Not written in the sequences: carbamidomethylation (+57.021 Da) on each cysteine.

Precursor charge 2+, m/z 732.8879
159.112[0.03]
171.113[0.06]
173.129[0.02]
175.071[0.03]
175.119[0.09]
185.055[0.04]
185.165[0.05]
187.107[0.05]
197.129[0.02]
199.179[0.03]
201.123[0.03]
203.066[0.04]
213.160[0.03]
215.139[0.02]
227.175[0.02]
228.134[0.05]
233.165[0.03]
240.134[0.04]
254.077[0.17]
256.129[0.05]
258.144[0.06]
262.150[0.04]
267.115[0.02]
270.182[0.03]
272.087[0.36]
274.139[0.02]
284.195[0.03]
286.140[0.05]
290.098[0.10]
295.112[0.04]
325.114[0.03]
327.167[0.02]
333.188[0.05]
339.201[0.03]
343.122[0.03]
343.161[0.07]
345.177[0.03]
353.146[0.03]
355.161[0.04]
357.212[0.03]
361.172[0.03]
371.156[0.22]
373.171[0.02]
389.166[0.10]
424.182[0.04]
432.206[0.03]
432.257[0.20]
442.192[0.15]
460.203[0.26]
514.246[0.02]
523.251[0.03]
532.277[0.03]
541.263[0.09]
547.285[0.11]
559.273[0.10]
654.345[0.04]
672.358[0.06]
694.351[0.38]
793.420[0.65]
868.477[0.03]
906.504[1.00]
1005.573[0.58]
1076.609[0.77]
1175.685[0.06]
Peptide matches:
- DSSVAVIVFDVASR, almost certain, 99%
PTMs: none; Theoretical neutral mass: 1463.7620 Da; Precursor mass error: -0.5 ppm; Explained intensity: 88%; Precursor neutral mass: 1463.761 Da; Order not shown by the fragments: D1-S2
What each peak is: 159.112 SV-CO internal; 171.113 VA internal; 175.071 a2; 175.119 y1; 185.055 b2-H2O; 185.165 VI-CO internal; 187.107 SV internal; 203.066 b2; 213.160 VI internal; 240.134 SVA-H2O internal; 256.129 SSV-H2O internal; 258.144 SVA internal; 262.150 y2; 270.182 VAV internal; 272.087 b3-H2O; 274.139 SSV internal; 284.195 AVI internal; 286.140 DVA internal; 290.098 b3; 333.188 y3; 345.177 SSVA internal; 357.212 SVAV internal; 361.172 a4; 371.156 b4-H2O; 373.171 DVAS internal; 389.166 b4; 432.206 a5; 432.257 y4; 442.192 b5-H2O; 460.203 b5; 541.263 b6-H2O; 547.285 y5; 559.273 b6; 654.345 b7-H2O; 672.358 b7; 694.351 y6; 793.420 y7; 906.504 y8; 1005.573 y9; 1076.609 y10; 1175.685 y11

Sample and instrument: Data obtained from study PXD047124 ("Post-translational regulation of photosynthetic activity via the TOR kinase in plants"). Taxon: Nicotiana benthamiana. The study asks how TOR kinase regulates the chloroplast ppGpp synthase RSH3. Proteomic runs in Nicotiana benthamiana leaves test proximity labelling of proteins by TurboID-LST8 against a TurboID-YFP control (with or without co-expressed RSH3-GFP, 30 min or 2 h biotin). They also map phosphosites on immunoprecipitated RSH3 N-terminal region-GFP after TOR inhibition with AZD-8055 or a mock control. Sample conditions: material: leaf; treatment: biotin labelling; extract: streptavidin enrichment of biotinylated proteins. Proteins were cut into peptides with trypsin. Recorded with HCD fragmentation (instrument: Q Exactive).